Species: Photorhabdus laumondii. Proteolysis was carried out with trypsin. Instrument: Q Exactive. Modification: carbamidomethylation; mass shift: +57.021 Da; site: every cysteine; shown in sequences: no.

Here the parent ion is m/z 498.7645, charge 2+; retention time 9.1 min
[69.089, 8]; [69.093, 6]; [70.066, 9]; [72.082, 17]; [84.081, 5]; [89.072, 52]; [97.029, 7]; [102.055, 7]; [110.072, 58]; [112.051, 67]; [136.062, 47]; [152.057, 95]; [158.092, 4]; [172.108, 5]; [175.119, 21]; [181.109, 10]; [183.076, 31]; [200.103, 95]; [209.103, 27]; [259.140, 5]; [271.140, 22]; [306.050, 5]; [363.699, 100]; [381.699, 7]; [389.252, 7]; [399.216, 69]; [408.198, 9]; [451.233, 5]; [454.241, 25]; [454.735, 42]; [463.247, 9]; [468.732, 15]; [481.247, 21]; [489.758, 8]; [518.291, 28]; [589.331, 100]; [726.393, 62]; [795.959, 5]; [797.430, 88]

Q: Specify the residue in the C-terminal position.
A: Arginine (R).

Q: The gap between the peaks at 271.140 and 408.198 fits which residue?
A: A gap of 137.058 fits histidine (H), residue mass 137.059.

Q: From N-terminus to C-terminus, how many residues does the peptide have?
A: 9 residues long.

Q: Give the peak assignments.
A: Imm-E 102.055; Imm-H 110.072; y1-NH3 158.092; a2 172.108; y1 175.119; internal-AH-CO 181.109; b2-NH3 183.076; b2 200.103; internal-AH 209.103; y2-NH3 259.140; b3 271.140; y6++ 363.699; y3 389.252; y7++ 399.216; b4 408.198; internal-HAEI 451.233; y8-H2O++ 454.241; y8-NH3++ 454.735; y8++ 463.247; prec-H2O++ 489.758; y4 518.291; y5 589.331; y6 726.393; y7 797.430

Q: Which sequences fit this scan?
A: AQAHAEITR (99%)